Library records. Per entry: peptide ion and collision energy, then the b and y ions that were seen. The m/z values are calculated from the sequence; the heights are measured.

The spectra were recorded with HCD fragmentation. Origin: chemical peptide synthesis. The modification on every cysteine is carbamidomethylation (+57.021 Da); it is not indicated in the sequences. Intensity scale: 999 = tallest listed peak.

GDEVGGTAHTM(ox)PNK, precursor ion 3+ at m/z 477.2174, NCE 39
131.081,25(y2²⁺) 147.113,271(y1) 173.056,999(b2)
261.156,120(y2) 302.098,510(b3) 358.208,546(y3)
372.179,206(y6²⁺) 407.697,96(y7²⁺) 458.221,33(y8²⁺)
486.732,84(y9²⁺) 505.244,105(y4) 515.243,496(y10²⁺)
564.777,70(y11²⁺) 606.292,263(y5) 743.350,235(y6)
814.388,77(y7) 1029.478,70(y10)

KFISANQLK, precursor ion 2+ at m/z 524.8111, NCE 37
147.113,268(y1) 260.197,204(y2) 276.171,206(b2)
331.187,74(b6²⁺) 388.255,155(y3) 389.255,200(b3)
395.216,12(b7²⁺) 476.287,54(b4) 502.298,268(y4)
547.324,109(b5) 573.336,265(y5) 660.367,999(y6)
661.367,335(b6) 773.452,909(y7) 789.425,105(b7)
902.509,37(b8) 920.520,516(y8)

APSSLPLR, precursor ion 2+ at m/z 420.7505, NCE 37
169.097,128(b2) 175.119,245(y1) 256.129,14(b3)
288.203,23(y2) 343.161,8(b4) 385.256,341(y3)
498.340,113(y4) 585.372,362(y5) 672.404,999(y6)
769.457,78(y7)

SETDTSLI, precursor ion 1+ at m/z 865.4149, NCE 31
217.082,999(b2) 245.186,126(y2) 318.130,643(b3)
332.218,40(y3) 433.157,313(b4) 534.204,276(b5)
621.236,171(b6) 734.320,68(b7)

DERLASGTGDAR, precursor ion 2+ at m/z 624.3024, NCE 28
175.119,32(y1) 245.077,11(b2) 246.156,906(y2)
361.183,2(y3) 401.178,32(b3) 418.204,4(y4)
501.728,6(b10²⁺) 502.268,80(y10²⁺) 514.262,6(b4)
519.252,3(y5) 537.247,3(b11²⁺) 566.789,999(y11²⁺)
576.274,13(y6) 585.299,13(b5) 663.306,25(y7)
672.331,6(b6) 729.353,3(b7) 734.343,24(y8)
830.400,4(b8) 847.427,23(y9) 887.422,43(b9)
1002.449,358(b10) 1073.486,15(b11)